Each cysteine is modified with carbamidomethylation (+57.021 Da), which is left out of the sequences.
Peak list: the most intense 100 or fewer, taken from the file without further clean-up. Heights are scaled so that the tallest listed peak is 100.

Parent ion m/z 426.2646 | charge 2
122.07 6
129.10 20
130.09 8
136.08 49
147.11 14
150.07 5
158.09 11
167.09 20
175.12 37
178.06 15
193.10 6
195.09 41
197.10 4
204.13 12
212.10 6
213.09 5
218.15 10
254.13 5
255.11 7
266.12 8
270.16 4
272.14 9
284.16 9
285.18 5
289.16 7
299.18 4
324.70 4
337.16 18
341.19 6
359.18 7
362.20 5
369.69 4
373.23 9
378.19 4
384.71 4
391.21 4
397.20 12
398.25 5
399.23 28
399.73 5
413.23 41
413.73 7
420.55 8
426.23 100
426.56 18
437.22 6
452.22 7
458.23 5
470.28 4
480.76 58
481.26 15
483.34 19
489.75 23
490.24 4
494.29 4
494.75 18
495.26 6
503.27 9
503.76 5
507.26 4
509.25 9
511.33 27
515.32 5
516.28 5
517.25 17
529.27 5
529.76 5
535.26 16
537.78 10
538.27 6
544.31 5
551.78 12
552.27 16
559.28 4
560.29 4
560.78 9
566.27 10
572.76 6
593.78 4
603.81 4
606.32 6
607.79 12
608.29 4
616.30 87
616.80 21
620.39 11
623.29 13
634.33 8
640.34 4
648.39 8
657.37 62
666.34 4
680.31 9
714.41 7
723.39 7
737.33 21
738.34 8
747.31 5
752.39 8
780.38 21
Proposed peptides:
#1 RALGLHGK, probability 0.90
Modified residues: none
Formula: C37H66N14O9
Theoretical neutral mass: 850.5137 Da
Precursor mass error: +1.1 ppm
Intensity explained: 10%
Bonds covered: 4 of 7
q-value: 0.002
Organism: Mus musculus
Order not fixed by the main ion series: R1-G4
Annotated peaks: [(129.10, "y1-H2O"), (130.09, "y1-NH3"), (147.11, "y1"), (204.13, "y2"), (324.70, "b6++"), (341.19, "y3"), (398.25, "b4"), (483.34, "a5"), (511.33, "b5"), (620.39, "a6"), (648.39, "b6")]
Probable co-eluting peptide: HGAAPTVAK, 2+, precursor 426.24. Ions: b2 195.09, y2 218.15, b3 266.12, b4 337.16, y5 515.32, b6 535.26, b7 634.33, y8 714.41

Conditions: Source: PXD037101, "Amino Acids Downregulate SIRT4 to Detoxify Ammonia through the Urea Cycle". The sample was obtained from Mus musculus. Recorded for this sample: material: liver; extract: carbamyl-lysine peptide immunoenrichment. Protease for the digest: trypsin. MS instrument: Orbitrap Fusion Lumos | fragmentation: HCD.